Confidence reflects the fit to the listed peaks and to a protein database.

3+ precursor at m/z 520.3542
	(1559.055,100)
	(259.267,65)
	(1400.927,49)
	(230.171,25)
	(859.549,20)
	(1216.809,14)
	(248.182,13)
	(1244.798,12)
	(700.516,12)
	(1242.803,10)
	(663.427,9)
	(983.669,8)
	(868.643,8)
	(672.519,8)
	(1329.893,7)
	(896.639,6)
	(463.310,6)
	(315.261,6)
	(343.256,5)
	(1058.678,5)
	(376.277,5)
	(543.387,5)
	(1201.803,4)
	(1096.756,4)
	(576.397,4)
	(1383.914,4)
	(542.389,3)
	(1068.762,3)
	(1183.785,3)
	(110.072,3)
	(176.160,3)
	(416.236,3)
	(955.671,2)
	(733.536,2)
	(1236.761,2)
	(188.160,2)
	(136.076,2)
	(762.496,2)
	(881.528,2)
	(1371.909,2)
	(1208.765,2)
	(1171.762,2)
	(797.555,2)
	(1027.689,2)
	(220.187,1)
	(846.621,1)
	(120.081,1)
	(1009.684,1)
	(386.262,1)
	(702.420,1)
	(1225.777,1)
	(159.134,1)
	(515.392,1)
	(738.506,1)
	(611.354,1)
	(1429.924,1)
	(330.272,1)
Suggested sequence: [+229.1629]-IK[+229.1629]PVSLSK[+229.1629]
Confidence: 99%
Modifications: a TMT 6/10/11-plex tag on the N-terminus, a TMT 6/10/11-plex tag on K2 and a TMT 6/10/11-plex tag on K8
Chemical formula: C64[13C]12H134N13[15N]3O17
Monoisotopic mass: 1558.0426 Da
Precursor mass error: -1.2 ppm
Backbone bonds with an ion: 7 of 7
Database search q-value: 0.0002
Species: Bacillus subtilis
Residues whose order the peaks leave open: none
Interpreted peaks:
	(1559.055,100) p
	(259.267,65) unknown
	(1400.927,49) unknown
	(230.171,25) whole tag
	(859.549,20) y(6)
	(1216.809,14) y(7)
	(248.182,13) unknown
	(1244.798,12) unknown
	(700.516,12) b(2)
	(1242.803,10) unknown
	(663.427,9) y(4)
	(983.669,8) b(5)
	(868.643,8) a(4)
	(672.519,8) a(2)
	(1329.893,7) unknown
	(896.639,6) b(4)
	(463.310,6) y(2)
	(315.261,6) a(1)
	(343.256,5) b(1)
	(1058.678,5) unknown
	(376.277,5) y(1)
	(543.387,5) unknown
	(1201.803,4) unknown
	(1096.756,4) b(6)
	(576.397,4) y(3)
	(1383.914,4) unknown
	(542.389,3) unknown
	(1068.762,3) a(6)
	(1183.785,3) b(7)
	(110.072,3) unknown
	(176.160,3) unknown
	(416.236,3) unknown
	(955.671,2) a(5)
	(733.536,2) unknown
	(1236.761,2) unknown
	(188.160,2) unknown
	(136.076,2) unknown
	(762.496,2) y(5)
	(881.528,2) unknown
	(1371.909,2) unknown
	(1208.765,2) unknown
	(1171.762,2) unknown
	(797.555,2) unknown
	(1027.689,2) unknown
	(220.187,1) unknown
	(846.621,1) unknown
	(120.081,1) unknown
	(1009.684,1) unknown
	(386.262,1) unknown
	(702.420,1) unknown
	(1225.777,1) unknown
	(159.134,1) unknown
	(515.392,1) unknown
	(738.506,1) unknown
	(611.354,1) unknown
	(1429.924,1) unknown
	(330.272,1) unknown

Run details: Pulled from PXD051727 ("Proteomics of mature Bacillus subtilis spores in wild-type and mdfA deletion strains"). Sample: Bacillus subtilis PY79. Recorded for this sample: strain: PY79; material: mature spores; extract: high pH reversed-phase peptide fraction; fraction: 8. The proteins underwent trypsin digestion. The data come from Orbitrap Fusion.